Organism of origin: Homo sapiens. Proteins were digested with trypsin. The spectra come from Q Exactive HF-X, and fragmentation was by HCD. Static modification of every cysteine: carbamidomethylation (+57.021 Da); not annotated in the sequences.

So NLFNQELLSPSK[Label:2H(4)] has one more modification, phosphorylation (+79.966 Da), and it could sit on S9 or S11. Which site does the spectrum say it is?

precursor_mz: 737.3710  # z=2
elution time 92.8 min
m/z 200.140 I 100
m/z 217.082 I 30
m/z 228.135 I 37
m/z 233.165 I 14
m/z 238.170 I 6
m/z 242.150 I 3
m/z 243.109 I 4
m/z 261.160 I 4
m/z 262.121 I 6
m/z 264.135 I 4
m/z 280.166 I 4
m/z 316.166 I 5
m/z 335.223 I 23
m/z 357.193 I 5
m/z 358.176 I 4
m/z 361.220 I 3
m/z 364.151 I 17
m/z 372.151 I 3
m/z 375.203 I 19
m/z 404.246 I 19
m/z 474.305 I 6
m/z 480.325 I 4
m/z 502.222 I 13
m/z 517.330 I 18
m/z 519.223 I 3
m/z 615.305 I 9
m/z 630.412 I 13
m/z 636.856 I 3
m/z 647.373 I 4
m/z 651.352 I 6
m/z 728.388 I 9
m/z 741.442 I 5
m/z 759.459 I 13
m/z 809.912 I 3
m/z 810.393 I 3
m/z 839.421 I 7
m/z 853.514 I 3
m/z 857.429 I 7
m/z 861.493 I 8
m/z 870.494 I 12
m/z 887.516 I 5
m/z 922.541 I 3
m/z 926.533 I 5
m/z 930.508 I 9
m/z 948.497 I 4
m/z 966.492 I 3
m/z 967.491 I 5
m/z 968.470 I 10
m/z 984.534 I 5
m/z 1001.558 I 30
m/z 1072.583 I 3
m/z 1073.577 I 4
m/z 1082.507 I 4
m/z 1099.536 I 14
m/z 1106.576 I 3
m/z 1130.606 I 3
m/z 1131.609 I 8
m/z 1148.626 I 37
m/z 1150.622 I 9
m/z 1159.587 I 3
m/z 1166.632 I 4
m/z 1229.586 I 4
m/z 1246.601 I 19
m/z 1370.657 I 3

The site is S9, that is, NLFNQELLS[Phospho]PSK[Label:2H(4)]. The assignment to S9 agrees with y(2)+ at 238.170 and y(3)+ at 335.223, while the assignment to S11 does not.

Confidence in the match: very strong, 99%
Peak identities:
238.170,y(2)+
335.223,y(3)+
502.222,y(4)+
615.305,y(5)+
728.388,y(6)+
857.429,y(7)+
1099.536,y(9)+
1246.601,y(10)+
228.135,b(2)+
375.203,b(3)+
404.246,y(4)-H3PO4+
517.330,y(5)-H3PO4+
630.412,y(6)-H3PO4+
759.459,y(7)-H3PO4+
839.421,y(7)-H2O+
887.516,y(8)-H3PO4+
967.491,y(8)-H2O+
968.470,y(8)-NH3+
1001.558,y(9)-H3PO4+
1082.507,y(9)-NH3+
1148.626,y(10)-H3PO4+
1229.586,y(10)-NH3+
357.193,b(3)-H2O+
358.176,b(3)-NH3+
200.140,a(2)+
233.165,int(LF-CO)
243.109,int(NQ)
261.160,int(LF)
262.121,int(FN)
372.151,int(NQE)
519.223,int(FNQE)